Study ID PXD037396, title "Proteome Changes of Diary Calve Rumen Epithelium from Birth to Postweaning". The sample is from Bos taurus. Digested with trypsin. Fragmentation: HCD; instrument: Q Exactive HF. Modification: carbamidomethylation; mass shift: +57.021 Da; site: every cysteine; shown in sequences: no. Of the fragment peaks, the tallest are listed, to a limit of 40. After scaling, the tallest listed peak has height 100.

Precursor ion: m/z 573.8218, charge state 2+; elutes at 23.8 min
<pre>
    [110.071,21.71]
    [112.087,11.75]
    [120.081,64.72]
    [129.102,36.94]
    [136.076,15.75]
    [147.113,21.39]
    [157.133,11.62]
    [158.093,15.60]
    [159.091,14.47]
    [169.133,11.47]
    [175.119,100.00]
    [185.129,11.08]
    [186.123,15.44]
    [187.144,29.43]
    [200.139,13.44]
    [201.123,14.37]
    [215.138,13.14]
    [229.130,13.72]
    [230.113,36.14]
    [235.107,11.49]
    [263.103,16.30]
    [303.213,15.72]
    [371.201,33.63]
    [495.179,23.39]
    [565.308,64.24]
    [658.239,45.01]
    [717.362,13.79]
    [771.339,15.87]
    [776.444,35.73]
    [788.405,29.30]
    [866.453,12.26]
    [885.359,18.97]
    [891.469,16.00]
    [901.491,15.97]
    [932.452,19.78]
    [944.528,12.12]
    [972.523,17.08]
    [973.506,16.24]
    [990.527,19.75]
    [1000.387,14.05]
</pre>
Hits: {"RVDQAFALAR": "99%"}
Modifications: none
Molecular formula: C50H83N17O14
Protein match: Cysteine sulfinic acid decarboxylase (CSAD, A0AAA9T8U5)
Location: 400-409
Protein's organism: Bos taurus
Measured neutral mass: 1145.629 Da
Stretches of unproven order: Q4-F6
Fragment annotation: y1 at 175.119, F immonium at 120.081, prec-NH3²⁺ at 565.308, y7 at 776.444, b3 at 371.201, b7 at 788.405, y9 at 990.527, b9 at 972.523, y9-NH3 at 973.506, y8 at 891.469, b8 at 901.491, y1-NH3 at 158.093, b6 at 717.362, y2-NH3 at 229.130, a9 at 944.528, R-NH3 immonium at 112.087, int AL-CO at 157.133, int AL at 185.129